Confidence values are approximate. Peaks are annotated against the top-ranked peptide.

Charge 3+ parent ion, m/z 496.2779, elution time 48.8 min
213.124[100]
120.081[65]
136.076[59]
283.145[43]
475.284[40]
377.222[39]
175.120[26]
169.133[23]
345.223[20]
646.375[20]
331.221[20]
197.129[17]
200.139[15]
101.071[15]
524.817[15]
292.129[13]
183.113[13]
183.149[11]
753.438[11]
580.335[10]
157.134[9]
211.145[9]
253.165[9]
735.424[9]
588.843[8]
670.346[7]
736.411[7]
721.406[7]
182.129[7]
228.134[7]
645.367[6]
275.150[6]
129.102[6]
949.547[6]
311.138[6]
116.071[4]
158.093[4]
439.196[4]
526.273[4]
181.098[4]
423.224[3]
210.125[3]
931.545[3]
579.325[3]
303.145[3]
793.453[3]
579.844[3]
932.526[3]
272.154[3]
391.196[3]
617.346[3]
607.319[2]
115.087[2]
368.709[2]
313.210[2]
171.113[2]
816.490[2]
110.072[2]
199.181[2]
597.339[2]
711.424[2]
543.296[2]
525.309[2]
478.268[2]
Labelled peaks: 101.071 -> imm Q, 120.081 -> imm F, 136.076 -> imm Y, 158.093 -> y1-NH3, 169.133 -> int(VP-CO), 175.120 -> y1, 183.149 -> int(PL-CO), 197.129 -> int(VP), 200.139 -> int(QV-CO), 211.145 -> int(PL), 228.134 -> int(QV), 272.154 -> y4++, 283.145 -> a2, 292.129 -> int(YQ), 311.138 -> b2, 313.210 -> y2-H2O, 331.221 -> y2, 368.709 -> y6-NH3++, 377.222 -> y6++, 391.196 -> int(YQV), 423.224 -> int(PLPD), 439.196 -> b3, 475.284 -> y8++, 524.817 -> y9++, 526.273 -> y4-NH3, 543.296 -> y4, 579.325 -> int(PLPDR), 579.844 -> y10-H2O++, 580.335 -> y10-NH3++, 588.843 -> y10++, 735.424 -> y6-H2O, 736.411 -> y6-NH3, 753.438 -> y6, 931.545 -> y8-H2O, 932.526 -> y8-NH3, 949.547 -> y8
Match: FYQVPVPLPDRR
Certainty: 0.99
Also possible: none close
PTMs: none
Calculated mass: 1485.8092 Da
Error: +1.8 ppm
Bond coverage: 7 of 11
Protein: Small ribosomal subunit protein uS7m (MRPS7, Q9Y2R9)
Protein positions: 167-178
Neutral mass: 1485.812 Da
Residues the ladder does not order: F1-Y2, P5-V6, P7-L8, P9-D10

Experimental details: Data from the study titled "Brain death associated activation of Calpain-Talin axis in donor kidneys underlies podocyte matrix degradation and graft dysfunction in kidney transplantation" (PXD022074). Taxonomy: Homo sapiens. Experimental condition: run type: fraction series; material: kidney cortex biopsy, pooled; fraction: gel slice 19. For digestion, trypsin was used. The data come from Q Exactive HF.